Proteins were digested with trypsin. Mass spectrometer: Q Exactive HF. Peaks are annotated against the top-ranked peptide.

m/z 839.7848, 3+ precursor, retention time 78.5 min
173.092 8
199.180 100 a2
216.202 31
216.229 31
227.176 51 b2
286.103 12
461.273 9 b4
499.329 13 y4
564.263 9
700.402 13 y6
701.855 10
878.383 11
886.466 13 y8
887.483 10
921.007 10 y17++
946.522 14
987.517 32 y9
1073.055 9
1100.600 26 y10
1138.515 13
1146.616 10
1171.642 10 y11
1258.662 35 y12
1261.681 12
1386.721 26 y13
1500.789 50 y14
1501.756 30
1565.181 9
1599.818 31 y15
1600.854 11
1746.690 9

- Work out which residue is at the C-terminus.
  Lysine, i.e. K.

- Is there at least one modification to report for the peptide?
  No, nothing to report.

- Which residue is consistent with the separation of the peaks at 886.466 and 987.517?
  The spacing comes out at 101.051. That corresponds to threonine (T), residue mass 101.048.

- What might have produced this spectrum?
  IIFSTDLQVNQSALTGESNPVRK
Assignment confidence: almost certain

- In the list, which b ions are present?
  b2 and b4.

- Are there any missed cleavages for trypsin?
  Missed cleavages: 1; C-terminal to R22.

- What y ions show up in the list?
  y4, y6, y8, y9, y10, y11, y12, y13, y14, y15 and y17.

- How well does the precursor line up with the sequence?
  Theory gives m/z 839.7818; the error is then +3.6 ppm.